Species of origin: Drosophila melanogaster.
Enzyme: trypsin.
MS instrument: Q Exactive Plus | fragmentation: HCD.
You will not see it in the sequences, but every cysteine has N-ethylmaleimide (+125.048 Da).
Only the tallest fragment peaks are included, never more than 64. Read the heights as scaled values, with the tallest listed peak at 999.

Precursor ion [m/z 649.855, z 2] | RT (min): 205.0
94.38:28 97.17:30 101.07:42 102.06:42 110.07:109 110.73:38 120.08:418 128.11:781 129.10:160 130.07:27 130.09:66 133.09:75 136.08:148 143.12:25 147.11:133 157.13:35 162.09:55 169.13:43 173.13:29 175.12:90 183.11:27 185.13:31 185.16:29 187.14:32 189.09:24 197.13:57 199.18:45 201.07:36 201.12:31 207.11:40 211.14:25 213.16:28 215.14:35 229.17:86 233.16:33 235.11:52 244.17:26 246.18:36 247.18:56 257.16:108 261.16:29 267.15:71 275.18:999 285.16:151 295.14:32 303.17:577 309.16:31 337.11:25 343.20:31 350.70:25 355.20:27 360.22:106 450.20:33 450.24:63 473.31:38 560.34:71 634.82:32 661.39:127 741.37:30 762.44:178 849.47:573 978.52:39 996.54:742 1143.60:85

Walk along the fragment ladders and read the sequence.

Precursor m/z 649.855 at 2+ works out to 1297.695 Da neutral mass.

y series, C-terminal residue first, counted from water plus a proton (19.018):
y1 147.11: +128.09 = K
y2 246.18: +99.07 = V
y3 360.22: +114.04 = N
y4 473.31: +113.09 = L/I
y5 560.34: +87.03 = S
y6 661.39: +101.05 = T
y7 762.44: +101.05 = T
y8 849.47: +87.03 = S
y9 996.54: +147.07 = F
y10 1143.60: +147.06 = F
From the last y ion up to MH+: 155.10 = L/I with the terminal +42.01

Stepping through the b ions from the N-terminus, beginning from a proton (1.007):
b 303.17: +302.16 = an unresolved gap
b 450.24: +147.07 = F

Spectrum assigned to [+42.0106]-LFFSTTSLNVK (calc. 1297.692 Da). These steps cannot tell L from I.

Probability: 0.85
Ion assignments: 275.18 a2, 128.11 a1, 996.54 y9, 303.17 b2, 849.47 y8, 120.08 imm. F, 762.44 y7, 129.10 y1-H2O, 285.16 b2-H2O, 147.11 y1, 661.39 y6, 360.22 y3, 1143.60 y10, 560.34 y5, 267.15 int. FF-CO, 130.09 y1-NH3, 450.24 b3, 235.11 int. FS, 207.11 int. FS-CO, 978.52 y9-H2O, 473.31 y4, 246.18 y2, 295.14 int. FF, 201.12 int. SL, 343.20 y3-NH3, 173.13 int. SL-CO, 183.11 int. SL-H2O, 189.09 int. ST